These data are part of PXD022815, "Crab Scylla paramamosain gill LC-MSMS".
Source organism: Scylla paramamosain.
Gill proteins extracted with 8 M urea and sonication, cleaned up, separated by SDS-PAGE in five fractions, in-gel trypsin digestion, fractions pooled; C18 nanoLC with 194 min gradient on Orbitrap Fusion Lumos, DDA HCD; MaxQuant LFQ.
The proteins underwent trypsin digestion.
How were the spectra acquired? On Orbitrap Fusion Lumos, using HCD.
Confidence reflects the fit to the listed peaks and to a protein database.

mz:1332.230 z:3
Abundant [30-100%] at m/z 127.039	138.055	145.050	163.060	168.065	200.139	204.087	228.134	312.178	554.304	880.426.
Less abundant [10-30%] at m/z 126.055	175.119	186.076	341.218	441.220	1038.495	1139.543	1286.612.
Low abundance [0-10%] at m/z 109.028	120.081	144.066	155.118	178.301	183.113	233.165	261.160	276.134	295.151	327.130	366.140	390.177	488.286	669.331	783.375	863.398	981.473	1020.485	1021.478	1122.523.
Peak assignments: no ion series assigned
Top candidate: no peptide assigned